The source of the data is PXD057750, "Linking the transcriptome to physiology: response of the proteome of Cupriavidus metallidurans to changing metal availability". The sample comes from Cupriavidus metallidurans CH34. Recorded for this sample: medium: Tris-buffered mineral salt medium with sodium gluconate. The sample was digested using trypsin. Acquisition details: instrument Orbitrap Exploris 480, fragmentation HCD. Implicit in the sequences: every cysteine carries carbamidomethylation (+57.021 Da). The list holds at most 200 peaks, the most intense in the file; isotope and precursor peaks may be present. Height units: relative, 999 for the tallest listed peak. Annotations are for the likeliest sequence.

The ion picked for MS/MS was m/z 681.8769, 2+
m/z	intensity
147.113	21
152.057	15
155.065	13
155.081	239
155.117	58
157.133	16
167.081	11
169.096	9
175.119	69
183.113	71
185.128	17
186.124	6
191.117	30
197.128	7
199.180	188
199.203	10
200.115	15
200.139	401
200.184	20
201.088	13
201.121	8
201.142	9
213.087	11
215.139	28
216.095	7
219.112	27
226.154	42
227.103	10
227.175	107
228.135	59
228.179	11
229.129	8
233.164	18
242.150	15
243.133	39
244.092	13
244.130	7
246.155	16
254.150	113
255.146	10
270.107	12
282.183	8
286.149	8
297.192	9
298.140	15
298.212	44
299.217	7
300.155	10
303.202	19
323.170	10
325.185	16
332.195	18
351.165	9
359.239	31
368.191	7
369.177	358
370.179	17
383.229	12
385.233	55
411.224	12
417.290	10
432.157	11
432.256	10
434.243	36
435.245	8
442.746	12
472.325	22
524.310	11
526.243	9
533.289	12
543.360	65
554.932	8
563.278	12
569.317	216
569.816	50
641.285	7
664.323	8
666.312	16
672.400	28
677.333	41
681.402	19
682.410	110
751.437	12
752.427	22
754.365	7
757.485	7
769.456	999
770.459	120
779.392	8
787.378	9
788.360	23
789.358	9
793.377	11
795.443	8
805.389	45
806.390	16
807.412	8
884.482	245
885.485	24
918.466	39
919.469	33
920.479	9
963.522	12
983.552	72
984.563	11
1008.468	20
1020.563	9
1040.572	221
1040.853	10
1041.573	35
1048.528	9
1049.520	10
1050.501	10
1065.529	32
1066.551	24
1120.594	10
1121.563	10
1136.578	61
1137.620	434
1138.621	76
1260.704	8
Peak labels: y1 +K 147.113 | y3 +GV 303.202 | y4 +M 434.243 | y5 +E 563.278 | y6 +N 677.333 | y7 +Q 805.389 | y8 +L 918.466 | y9 +F 1065.529 | y10 +A 1136.578 | b2 +LI 227.175 | b3 +A 298.212 | y7-H2O 787.378 | y7-NH3 788.360 | y9-NH3 1048.528 | a2 199.180 | b2 isotope 228.179 | b3 isotope 299.217 | y4 isotope 435.245 | y7-NH3 isotope 789.358 | y7 isotope 806.390 | y8 isotope 919.469 | y8 2nd isotope 920.479
Best hit: LIAFLQNEMGVK (0.90)
Monoisotopic mass: 1361.7377 Da
Precursor mass error: +1.1 ppm
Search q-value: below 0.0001
From protein: Isocitrate dehydrogenase [NADP] (icd, Q1LJA8)
Location: 175-186
Taxon: Cupriavidus metallidurans
Neutral mass: 1361.739 Da